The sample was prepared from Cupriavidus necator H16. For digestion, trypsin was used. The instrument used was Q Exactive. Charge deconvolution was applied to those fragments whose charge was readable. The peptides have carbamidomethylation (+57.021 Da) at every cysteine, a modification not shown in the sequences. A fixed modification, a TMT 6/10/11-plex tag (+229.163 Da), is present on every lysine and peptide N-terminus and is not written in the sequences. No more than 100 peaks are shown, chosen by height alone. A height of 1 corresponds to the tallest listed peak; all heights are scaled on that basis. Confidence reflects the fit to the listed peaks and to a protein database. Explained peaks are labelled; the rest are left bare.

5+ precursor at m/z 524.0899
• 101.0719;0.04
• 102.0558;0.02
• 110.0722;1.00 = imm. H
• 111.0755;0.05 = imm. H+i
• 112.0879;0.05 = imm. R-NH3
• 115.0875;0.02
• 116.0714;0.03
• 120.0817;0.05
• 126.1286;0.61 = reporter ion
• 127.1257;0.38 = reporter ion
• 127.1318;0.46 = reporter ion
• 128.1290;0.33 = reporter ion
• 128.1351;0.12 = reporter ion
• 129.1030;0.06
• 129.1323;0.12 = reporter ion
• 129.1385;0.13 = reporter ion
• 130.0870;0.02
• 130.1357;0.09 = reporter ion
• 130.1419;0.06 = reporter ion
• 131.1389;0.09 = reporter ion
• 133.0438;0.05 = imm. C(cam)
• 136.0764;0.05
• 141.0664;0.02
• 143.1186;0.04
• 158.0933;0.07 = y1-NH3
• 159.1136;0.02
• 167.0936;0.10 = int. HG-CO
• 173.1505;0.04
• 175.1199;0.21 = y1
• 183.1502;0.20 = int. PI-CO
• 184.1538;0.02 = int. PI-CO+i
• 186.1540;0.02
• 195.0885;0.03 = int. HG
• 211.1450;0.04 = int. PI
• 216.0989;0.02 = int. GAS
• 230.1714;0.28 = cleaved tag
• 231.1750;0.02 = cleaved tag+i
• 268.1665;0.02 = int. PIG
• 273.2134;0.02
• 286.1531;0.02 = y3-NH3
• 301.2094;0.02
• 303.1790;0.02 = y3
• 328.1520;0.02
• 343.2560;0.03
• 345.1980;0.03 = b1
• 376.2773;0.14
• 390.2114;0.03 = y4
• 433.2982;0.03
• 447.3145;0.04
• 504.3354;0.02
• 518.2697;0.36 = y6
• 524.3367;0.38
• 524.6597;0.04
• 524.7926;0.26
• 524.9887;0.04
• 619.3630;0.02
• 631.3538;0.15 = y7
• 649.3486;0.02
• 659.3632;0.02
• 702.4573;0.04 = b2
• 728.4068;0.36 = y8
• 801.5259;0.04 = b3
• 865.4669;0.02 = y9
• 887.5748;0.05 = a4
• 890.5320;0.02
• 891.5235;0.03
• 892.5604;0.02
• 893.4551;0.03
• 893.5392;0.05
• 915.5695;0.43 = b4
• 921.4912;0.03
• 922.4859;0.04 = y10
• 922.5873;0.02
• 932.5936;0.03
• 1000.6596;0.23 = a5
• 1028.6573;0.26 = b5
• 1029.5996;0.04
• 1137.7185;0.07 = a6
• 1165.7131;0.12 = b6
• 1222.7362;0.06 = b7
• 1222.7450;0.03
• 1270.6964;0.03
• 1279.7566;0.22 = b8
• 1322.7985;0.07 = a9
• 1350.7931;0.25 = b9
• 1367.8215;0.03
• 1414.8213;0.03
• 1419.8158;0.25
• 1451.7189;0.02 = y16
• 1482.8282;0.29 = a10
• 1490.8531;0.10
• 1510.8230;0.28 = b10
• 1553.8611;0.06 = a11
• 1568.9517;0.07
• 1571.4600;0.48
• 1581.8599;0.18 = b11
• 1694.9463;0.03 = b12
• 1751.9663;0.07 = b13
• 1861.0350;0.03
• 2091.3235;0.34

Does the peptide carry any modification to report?
Negative.

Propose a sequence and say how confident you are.
DKVNIHGGACALGHPIGASGAR 99%

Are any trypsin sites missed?
Cleavage did not occur after K2; the total is 1.